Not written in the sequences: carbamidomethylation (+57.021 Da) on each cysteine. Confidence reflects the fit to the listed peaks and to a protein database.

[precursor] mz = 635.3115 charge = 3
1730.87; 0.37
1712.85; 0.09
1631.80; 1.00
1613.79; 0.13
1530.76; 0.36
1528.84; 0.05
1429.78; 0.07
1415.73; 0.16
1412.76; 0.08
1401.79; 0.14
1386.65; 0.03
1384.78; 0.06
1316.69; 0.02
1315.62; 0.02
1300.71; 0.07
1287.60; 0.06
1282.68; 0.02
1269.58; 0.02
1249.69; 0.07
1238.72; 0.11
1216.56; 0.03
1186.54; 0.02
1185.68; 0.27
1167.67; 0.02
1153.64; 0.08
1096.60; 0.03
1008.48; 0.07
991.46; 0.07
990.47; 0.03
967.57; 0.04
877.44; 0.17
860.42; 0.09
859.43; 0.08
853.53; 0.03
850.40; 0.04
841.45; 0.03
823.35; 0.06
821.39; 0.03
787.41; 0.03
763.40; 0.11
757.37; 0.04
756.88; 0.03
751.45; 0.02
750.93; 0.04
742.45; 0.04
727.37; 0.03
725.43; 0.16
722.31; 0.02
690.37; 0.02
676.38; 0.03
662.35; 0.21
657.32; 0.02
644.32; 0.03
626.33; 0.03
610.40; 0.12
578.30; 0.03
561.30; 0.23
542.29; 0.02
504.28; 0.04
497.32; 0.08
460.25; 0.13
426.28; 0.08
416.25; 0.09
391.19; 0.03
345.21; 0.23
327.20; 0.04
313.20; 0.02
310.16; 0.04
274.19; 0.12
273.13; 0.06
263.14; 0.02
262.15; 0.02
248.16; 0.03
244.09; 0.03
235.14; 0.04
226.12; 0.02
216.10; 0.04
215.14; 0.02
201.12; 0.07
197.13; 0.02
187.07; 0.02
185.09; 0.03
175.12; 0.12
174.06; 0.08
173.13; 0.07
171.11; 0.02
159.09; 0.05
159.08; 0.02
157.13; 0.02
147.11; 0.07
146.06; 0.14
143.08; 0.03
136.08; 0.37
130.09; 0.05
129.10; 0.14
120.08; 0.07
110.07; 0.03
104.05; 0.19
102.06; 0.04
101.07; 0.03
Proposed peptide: (ac)-MVTDDDWREGLKAPTK
Confidence: 98%
Other contenders: none
Formula: C82H130N22O28S
Error: -1.0 ppm
Bond coverage: 10 of 15
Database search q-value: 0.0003
From protein: Probable eukaryotic initiation factor 4A (Tb10.70.3290, Q38BK1)
Protein positions: 1-16
Protein's organism: Trypanosoma brucei
Measured neutral mass: 1902.913 Da
Order taken from the database: W7-K12
Fragment assignments:
y1 147.11
y2 248.16
y3 345.21
y4 416.25
y10 1185.68
y11 1300.71
y12 1415.73
y13 1530.76
y14 1631.80
y15 1730.87
b1 174.06
b2 273.13
y1-H2O 129.10
y1-NH3 130.09
y3-H2O 327.20
y10-H2O 1167.67
y13-H2O 2+ 756.88
y13-NH3 2+ 757.37
y14-H2O 1613.79
y15-H2O 1712.85
a1 146.06
int. EG-CO 159.08
int. GL 171.11
int. VT-CO 173.13
int. EG 187.07
int. VT 201.12
imm(E) 102.06
imm(M) 104.05
imm(W) 159.09

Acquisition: The sample was prepared from Trypanosoma brucei. Cleavage enzyme: trypsin. The data come from Q Exactive. Charge deconvolution was applied to those fragments whose charge was readable.